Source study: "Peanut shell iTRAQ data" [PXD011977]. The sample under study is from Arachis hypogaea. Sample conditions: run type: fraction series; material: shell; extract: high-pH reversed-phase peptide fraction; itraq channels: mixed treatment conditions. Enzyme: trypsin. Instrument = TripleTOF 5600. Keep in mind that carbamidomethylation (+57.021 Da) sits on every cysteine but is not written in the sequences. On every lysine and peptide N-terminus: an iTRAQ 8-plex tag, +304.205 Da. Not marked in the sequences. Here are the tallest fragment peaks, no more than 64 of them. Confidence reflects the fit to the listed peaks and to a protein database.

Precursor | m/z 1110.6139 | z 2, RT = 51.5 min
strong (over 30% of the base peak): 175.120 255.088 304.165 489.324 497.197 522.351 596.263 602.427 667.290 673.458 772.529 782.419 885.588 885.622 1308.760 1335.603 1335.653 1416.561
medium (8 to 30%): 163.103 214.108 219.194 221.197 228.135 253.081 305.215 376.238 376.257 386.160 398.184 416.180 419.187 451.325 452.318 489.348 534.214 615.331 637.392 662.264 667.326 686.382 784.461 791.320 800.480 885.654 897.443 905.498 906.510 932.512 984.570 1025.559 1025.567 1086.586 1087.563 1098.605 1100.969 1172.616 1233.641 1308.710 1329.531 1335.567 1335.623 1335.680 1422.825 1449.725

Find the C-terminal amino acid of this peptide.
Arginine, symbol R.

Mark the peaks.
602.427 b_3, 175.120 y_1, 782.419 y_6, 885.622 b_6, 772.529 b_5, 673.458 b_4, 489.324 b_2, 1335.623 y_11, 376.257 b_1, 305.215 intact tag, 897.443 y_7

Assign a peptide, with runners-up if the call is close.
ALLAVLPPEDDFPYTVR
How sure: 99%

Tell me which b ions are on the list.
b1, b2, b3, b4, b5 and b6.

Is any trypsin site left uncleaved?
Zero.

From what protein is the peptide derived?
Polyribonucleotide nucleotidyltransferase 2, mitochondrial (Ahy_A05g023460, A0A445D3J6), residues 460 to 476; the same sequence is also encoded elsewhere (other genes: 1).